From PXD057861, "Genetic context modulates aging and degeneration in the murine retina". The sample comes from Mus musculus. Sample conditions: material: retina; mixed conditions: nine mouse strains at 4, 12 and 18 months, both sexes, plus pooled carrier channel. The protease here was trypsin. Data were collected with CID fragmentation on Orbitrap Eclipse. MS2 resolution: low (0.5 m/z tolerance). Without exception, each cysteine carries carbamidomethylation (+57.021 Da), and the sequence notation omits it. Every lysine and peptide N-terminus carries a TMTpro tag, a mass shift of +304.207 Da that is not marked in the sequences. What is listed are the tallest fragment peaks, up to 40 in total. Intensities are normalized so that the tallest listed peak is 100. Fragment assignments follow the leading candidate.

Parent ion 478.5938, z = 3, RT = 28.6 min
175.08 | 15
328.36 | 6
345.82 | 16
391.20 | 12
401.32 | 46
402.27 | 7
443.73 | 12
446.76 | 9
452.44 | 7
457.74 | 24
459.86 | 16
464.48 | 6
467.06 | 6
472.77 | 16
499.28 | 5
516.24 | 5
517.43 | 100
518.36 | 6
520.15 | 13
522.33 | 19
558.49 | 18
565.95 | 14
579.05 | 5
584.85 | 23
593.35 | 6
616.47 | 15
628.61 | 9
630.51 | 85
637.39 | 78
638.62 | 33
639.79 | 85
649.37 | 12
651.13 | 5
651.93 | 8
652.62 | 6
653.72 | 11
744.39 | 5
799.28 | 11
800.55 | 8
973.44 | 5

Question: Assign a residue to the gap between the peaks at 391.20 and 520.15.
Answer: Gap 128.95: glutamate (E), residue mass 129.04.

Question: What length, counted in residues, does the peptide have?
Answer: 10 residues long.

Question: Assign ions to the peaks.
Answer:
* 175.08 = y1
* 391.20 = y3
* 457.74 = b6^2+
* 472.77 = prec-18^3+
* 520.15 = y4
* 522.33 = b7^2+
* 565.95 = b8^2+
* 630.51 = b9^2+
* 649.37 = y5
* 744.39 = y6-18
* 973.44 = y9

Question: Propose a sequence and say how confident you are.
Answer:
1. RGGPLEESER, probability 0.99

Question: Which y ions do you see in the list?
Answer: y1, y3, y4, y5 and y9.

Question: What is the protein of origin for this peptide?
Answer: Coiled-coil domain-containing protein 9 (Ccdc9, Q8VC31), residues 199 to 208.